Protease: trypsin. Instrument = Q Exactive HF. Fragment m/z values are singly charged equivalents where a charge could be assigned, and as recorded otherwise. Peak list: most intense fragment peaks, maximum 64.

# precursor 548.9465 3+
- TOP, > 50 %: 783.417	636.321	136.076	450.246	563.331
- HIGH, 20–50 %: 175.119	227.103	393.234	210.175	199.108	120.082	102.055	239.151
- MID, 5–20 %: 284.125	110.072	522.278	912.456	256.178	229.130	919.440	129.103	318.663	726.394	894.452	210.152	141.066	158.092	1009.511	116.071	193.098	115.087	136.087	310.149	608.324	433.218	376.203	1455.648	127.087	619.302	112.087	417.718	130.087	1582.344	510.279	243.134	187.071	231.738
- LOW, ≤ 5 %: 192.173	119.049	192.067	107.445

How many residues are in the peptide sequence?
The peptide is 14 residues long.

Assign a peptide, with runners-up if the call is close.
1) VRHENPEGYLGFAR, probability 99%

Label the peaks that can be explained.
175.12	y(1) +R
450.25	y(4) +GFA
563.33	y(5) +L
726.39	y(6) +Y
783.42	y(7) +G
912.46	y(8) +E
1009.51	y(9) +P
256.18	b(2) +VR
393.23	b(3) +H
522.28	b(4) +E
636.32	b(5) +N
318.66	b(5)^2
919.44	b(8) +PEG
158.09	y(1)-NH3
229.13	y(2)-NH3
433.22	y(4)-NH3
894.45	y(8)-H2O
239.15	b(2)-NH3
619.30	b(5)-NH3
310.15	b(5)-NH3^2
608.32	a(5)
187.07	EG internal
199.11	PE-CO internal
227.10	PE internal
284.13	PEG internal
102.06	E immonium
110.07	H immonium
112.09	R-NH3 immonium
120.08	F immonium
136.08	Y immonium

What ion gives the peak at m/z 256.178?
Peak m/z 256.178 -> b(2): the first 2 residues (VR), charge 1+.

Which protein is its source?
3-hydroxyacyl-CoA dehydrogenase (H16_A1526, Q0KBG3), residues 204 to 217.

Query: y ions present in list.
y1, y4, y5, y6, y7, y8 and y9.

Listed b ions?
b2, b3, b4, b5 and b8.